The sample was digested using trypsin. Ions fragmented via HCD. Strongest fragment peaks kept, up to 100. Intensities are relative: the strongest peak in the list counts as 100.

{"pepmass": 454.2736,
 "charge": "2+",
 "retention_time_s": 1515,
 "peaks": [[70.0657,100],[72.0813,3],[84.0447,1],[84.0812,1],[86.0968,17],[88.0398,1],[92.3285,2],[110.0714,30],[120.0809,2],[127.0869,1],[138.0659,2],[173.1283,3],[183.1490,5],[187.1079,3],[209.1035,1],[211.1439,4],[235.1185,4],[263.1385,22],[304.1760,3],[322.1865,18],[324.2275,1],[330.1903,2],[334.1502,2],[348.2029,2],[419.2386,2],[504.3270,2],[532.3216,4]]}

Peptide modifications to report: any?
The answer is no.

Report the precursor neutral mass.
The calculation (m/z − 1.00728) × 2 returns 906.533 Da.

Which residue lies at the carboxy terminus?
Phenylalanine, written F.

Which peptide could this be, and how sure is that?
LAHPIIPF
Probability: 90%

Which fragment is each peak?
70.0657 = imm P, 110.0714 = imm H, 263.1385 = y2, 322.1865 = b3, 86.0968 = imm L/I, 183.1490 = PI-CO internal, 235.1185 = HP internal, 532.3216 = b5, 211.1439 = PI internal, 304.1760 = b3-H2O, 419.2386 = b4, 504.3270 = a5, 348.2029 = HPI internal, 120.0809 = imm F, 209.1035 = AH internal, 324.2275 = PII internal